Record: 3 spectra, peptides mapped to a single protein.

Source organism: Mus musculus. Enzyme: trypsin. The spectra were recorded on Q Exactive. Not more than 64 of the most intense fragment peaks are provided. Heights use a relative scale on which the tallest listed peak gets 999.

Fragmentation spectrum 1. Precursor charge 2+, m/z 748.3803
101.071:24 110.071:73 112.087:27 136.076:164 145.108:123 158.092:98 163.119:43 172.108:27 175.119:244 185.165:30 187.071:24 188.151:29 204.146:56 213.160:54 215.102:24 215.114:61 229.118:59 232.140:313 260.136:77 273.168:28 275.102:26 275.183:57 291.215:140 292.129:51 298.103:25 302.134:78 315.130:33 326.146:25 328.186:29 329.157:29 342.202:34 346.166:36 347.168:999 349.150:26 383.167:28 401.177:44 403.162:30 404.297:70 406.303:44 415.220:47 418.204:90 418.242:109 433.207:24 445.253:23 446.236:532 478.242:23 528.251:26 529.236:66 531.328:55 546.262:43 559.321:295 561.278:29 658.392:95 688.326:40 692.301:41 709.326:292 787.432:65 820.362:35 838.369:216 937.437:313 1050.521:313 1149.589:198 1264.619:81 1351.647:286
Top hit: [iTRAQ4plex]-SDVLVEYQGEGR (confident, 99%)
Peak labels:
101.071 24 immonium Q
110.071 73 unassigned
112.087 27 immonium R-NH3
136.076 164 immonium Y
145.108 123 cleaved tag
158.092 98 y1-NH3
163.119 43 unassigned
172.108 27 unassigned
175.119 244 y1
185.165 30 int. VL-CO
187.071 24 int. GE
188.151 29 unassigned
204.146 56 a1
213.160 54 int. VL
215.102 24 int. DV
215.114 61 y2-NH3
229.118 59 int. VE
232.140 313 b1
260.136 77 unassigned
273.168 28 unassigned
275.102 26 unassigned
275.183 57 unassigned
291.215 140 unassigned
292.129 51 int. YQ
298.103 25 unassigned
302.134 78 unassigned
315.130 33 int. QGE
326.146 25 unassigned
328.186 29 int. DVL
329.157 29 b2-H2O
342.202 34 int. LVE
346.166 36 unassigned
347.168 999 b2
349.150 26 int. YQG
383.167 28 unassigned
401.177 44 y4-NH3
403.162 30 unassigned
404.297 70 unassigned
406.303 44 unassigned
415.220 47 unassigned
418.204 90 y4
418.242 109 a3
433.207 24 unassigned
445.253 23 unassigned
446.236 532 b3
478.242 23 unassigned
528.251 26 y5-H2O
529.236 66 y5-NH3
531.328 55 a4
546.262 43 y5
559.321 295 b4
561.278 29 unassigned
658.392 95 b5
688.326 40 unassigned
692.301 41 y6-NH3
709.326 292 y6
787.432 65 b6
820.362 35 y7-H2O
838.369 216 y7
937.437 313 y8
1050.521 313 y9
1149.589 198 y10
1264.619 81 b10
1351.647 286 unassigned

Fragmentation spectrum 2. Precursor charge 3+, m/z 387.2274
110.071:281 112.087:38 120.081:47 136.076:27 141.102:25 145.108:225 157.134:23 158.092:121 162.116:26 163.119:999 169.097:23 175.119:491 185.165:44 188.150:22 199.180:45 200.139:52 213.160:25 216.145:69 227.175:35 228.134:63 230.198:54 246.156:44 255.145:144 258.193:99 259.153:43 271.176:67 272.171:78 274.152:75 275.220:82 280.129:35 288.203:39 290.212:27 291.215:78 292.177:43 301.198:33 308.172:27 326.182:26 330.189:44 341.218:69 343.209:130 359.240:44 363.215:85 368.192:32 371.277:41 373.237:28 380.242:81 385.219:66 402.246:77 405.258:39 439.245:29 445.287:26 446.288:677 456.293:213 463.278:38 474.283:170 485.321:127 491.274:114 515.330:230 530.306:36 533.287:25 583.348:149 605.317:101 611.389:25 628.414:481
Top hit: [iTRAQ4plex]-AFQNVIAPR (confident, 99%)
Peak labels:
110.071 281 unassigned
112.087 38 immonium R-NH3
120.081 47 immonium F
136.076 27 unassigned
141.102 25 unassigned
145.108 225 cleaved tag
157.134 23 unassigned
158.092 121 y1-NH3
162.116 26 unassigned
163.119 999 unassigned
169.097 23 unassigned
175.119 491 y1
185.165 44 unassigned
188.150 22 a1
199.180 45 unassigned
200.139 52 unassigned
213.160 25 unassigned
216.145 69 b1
227.175 35 unassigned
228.134 63 unassigned
230.198 54 unassigned
246.156 44 unassigned
255.145 144 y2-NH3
258.193 99 unassigned
259.153 43 unassigned
271.176 67 unassigned
272.171 78 y2
274.152 75 unassigned
275.220 82 unassigned
280.129 35 unassigned
288.203 39 unassigned
290.212 27 unassigned
291.215 78 unassigned
292.177 43 unassigned
301.198 33 unassigned
308.172 27 unassigned
326.182 26 y3-NH3
330.189 44 unassigned
341.218 69 unassigned
343.209 130 y3
359.240 44 unassigned
363.215 85 b2
368.192 32 unassigned
371.277 41 unassigned
373.237 28 unassigned
380.242 81 unassigned
385.219 66 unassigned
402.246 77 unassigned
405.258 39 unassigned
439.245 29 unassigned
445.287 26 unassigned
446.288 677 unassigned
456.293 213 y4
463.278 38 a3
474.283 170 unassigned
485.321 127 unassigned
491.274 114 b3
515.330 230 unassigned
530.306 36 unassigned
533.287 25 unassigned
583.348 149 unassigned
605.317 101 b4
611.389 25 unassigned
628.414 481 unassigned

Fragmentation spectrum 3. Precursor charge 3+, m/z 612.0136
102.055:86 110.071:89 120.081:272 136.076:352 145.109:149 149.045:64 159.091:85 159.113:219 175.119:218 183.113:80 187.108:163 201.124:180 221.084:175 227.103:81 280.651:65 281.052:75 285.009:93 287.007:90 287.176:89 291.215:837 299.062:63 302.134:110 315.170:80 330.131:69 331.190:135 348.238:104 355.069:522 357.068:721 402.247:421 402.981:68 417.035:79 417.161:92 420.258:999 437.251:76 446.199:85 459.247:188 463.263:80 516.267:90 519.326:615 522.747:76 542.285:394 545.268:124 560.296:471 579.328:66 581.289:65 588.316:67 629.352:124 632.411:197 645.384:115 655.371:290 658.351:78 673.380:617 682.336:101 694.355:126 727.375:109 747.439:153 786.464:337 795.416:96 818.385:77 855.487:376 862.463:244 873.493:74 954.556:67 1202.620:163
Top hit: [iTRAQ4plex]-WQTLLSVDDLVEK[iTRAQ4plex] (confident, 99%)
Peak labels:
102.055 86 immonium E
110.071 89 unassigned
120.081 272 unassigned
136.076 352 unassigned
145.109 149 cleaved tag
149.045 64 unassigned
159.091 85 immonium W
159.113 219 int. SV-CO
175.119 218 unassigned
183.113 80 int. LS-H2O
187.108 163 int. SV
201.124 180 int. LS
221.084 175 unassigned
227.103 81 unassigned
280.651 65 unassigned
281.052 75 unassigned
285.009 93 unassigned
287.007 90 unassigned
287.176 89 unassigned
291.215 837 y1
299.062 63 unassigned
302.134 110 int. SVD
315.170 80 unassigned
330.131 69 int. VDD
331.190 135 b1
348.238 104 unassigned
355.069 522 unassigned
357.068 721 unassigned
402.247 421 y2-H2O
402.981 68 unassigned
417.035 79 unassigned
417.161 92 int. SVDD
420.258 999 y2
437.251 76 unassigned
446.199 85 unassigned
459.247 188 b2
463.263 80 unassigned
516.267 90 unassigned
519.326 615 y3
522.747 76 unassigned
542.285 394 b3-H2O
545.268 124 unassigned
560.296 471 b3
579.328 66 unassigned
581.289 65 unassigned
588.316 67 unassigned
629.352 124 y10-NH3(2+)
632.411 197 y4
645.384 115 a4
655.371 290 b4-H2O
658.351 78 unassigned
673.380 617 b4
682.336 101 unassigned
694.355 126 unassigned
727.375 109 unassigned
747.439 153 y5
786.464 337 b5
795.416 96 unassigned
818.385 77 unassigned
855.487 376 b6-H2O
862.463 244 y6
873.493 74 b6
954.556 67 b7-H2O
1202.620 163 b9

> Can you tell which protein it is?
N-acetylglucosamine-6-sulfatase (Gns, Q8BFR4).

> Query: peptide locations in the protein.
AFQNVIAPR (239-247), WQTLLSVDDLVEK (285-297), SDVLVEYQGEGR (402-413).

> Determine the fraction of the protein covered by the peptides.
That is 34 of 544 residues, so 6%.